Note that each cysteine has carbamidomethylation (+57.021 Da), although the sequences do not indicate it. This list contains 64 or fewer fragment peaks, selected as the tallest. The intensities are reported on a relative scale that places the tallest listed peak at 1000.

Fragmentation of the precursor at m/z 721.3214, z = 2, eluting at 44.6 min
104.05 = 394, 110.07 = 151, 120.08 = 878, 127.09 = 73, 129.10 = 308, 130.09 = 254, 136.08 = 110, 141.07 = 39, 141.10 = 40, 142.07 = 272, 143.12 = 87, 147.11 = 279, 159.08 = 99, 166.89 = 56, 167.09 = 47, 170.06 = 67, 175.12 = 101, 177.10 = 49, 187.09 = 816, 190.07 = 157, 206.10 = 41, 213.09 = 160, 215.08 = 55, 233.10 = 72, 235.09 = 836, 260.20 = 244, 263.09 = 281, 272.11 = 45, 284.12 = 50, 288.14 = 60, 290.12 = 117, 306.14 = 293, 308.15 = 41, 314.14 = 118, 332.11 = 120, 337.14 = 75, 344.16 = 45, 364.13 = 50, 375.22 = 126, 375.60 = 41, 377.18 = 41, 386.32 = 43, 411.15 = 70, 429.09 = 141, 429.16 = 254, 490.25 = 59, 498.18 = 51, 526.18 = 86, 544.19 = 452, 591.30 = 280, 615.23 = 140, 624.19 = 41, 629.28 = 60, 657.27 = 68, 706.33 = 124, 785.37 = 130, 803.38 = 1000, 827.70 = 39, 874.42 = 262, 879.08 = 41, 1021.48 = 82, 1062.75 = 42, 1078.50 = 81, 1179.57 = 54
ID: MMTGFAPDTDDLK
Confidence: high, 99%
Alternatives: nothing close
PTMs: none
Formula: C61H96N14O22S2
Theoretical neutral mass: 1440.6265 Da
Intensity explained: 71%
Organism: Homo sapiens
Order not fixed by the main ion series: none
Fragment matches:
y(7)+: 803.38
Imm-F: 120.08
a(2)+: 235.09
PDTDD internal: 544.19
Imm-M: 104.05
y(1)-H2O+: 129.10
TGF internal: 306.14
b(2)+: 263.09
y(5)+: 591.30
y(1)+: 147.11
y(8)+: 874.42
PDTD internal: 429.16
y(1)-NH3+: 130.09
y(2)+: 260.20
PD internal: 213.09
y(7)-H2O+: 785.37
y(3)+: 375.22
y(6)+: 706.33
DTD internal: 332.11
PDT internal: 314.14
MTG internal: 290.12
TG internal: 159.08
y(9)+: 1021.48
y(10)+: 1078.50
MT internal: 233.10
PDTDDL internal: 657.27
TGF-H2O internal: 288.14
y(4)+: 490.25
MT-H2O internal: 215.08
APD internal: 284.12
b(3)+: 364.13
MTG-H2O internal: 272.11
TG-H2O internal: 141.07

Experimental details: The origin of the sample is Homo sapiens. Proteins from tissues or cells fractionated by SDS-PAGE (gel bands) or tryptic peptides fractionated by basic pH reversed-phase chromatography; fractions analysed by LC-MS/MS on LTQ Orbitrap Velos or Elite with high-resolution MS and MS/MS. Sample details: clinical group: histologically normal; time: adult; material: monocytes; extract: SDS-PAGE gel protein fractionation; method: gel fractionation, LTQ Orbitrap Velos; fraction: 16. These are HCD spectra.